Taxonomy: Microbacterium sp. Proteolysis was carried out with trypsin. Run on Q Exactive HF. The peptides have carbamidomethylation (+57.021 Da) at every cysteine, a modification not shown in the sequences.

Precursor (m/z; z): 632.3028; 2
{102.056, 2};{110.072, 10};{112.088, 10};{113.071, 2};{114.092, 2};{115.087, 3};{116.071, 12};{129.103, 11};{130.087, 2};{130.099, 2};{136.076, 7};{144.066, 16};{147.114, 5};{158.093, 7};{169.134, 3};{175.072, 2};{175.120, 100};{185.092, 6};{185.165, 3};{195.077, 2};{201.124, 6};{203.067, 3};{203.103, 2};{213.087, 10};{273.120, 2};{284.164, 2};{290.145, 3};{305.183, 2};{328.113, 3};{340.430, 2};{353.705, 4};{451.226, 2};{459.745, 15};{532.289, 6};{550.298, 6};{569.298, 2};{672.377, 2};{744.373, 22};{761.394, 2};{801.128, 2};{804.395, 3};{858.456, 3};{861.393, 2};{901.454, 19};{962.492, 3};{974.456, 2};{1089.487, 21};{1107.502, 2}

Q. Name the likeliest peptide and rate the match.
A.
1) (+42.01)-TSDPDRFIDR, confident

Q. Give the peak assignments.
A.
112.088	Imm-R-NH3
116.071	a1
144.066	b1
158.093	y1-NH3
175.072	SD-CO internal
175.120	y1
203.067	SD internal
203.103	a2
213.087	b2-H2O
273.120	y2-NH3
290.145	y2
328.113	b3-H2O
353.705	y5^2+
451.226	y7-NH3^2+
459.745	y7^2+
532.289	y4-H2O
550.298	y4
744.373	PDRFID internal
804.395	y6-NH3
901.454	y7-NH3
974.456	b8
1089.487	b9

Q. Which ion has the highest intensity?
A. Peak at m/z 175.120, assigned y1: the last residue (R), charge 1+.